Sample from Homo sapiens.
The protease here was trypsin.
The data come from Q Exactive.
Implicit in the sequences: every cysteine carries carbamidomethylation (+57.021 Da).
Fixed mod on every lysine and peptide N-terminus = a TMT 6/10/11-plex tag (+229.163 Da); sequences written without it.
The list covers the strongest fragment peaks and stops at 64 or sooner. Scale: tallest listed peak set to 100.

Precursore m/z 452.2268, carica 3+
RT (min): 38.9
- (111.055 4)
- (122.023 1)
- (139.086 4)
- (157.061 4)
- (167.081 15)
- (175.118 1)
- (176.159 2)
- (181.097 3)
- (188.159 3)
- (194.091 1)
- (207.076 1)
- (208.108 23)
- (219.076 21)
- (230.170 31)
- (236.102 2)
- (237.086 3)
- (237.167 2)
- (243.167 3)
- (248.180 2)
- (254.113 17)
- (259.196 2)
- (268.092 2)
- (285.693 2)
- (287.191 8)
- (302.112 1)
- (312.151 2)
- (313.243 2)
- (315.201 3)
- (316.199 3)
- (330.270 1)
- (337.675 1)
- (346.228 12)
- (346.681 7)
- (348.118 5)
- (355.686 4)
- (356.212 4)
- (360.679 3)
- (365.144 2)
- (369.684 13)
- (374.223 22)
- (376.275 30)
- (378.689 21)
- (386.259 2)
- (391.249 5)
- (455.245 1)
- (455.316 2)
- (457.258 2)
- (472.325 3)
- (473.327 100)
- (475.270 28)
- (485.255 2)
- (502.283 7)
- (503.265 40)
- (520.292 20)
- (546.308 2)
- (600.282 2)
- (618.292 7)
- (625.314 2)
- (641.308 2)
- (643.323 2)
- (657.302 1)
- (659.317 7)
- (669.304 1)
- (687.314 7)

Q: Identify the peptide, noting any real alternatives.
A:
  GSEDS[Phospho]PPK (high)

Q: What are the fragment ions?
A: y2 473.327, b3 503.265, tag ion 230.170, y1 376.275, a3 475.270, b2 374.223, a2 346.228, b1 287.191, b5-H3PO4 687.314, b4 618.292, b2-H2O 356.212, y4-NH3^2 360.679, a1 259.196, b4-H2O 600.282, b3-H2O 485.255, y2-H2O 455.316, y2^2 237.167, y3^2 285.693

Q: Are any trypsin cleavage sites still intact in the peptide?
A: The peptide contains none.

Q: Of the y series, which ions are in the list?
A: y1, y2 and y3.

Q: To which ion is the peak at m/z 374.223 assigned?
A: m/z: 374.223 | Ion: b2 | Description: the first 2 residues (GS), charge 1+

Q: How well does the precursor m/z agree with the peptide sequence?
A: m/z (calc) = 452.2267; error = +0.2 ppm.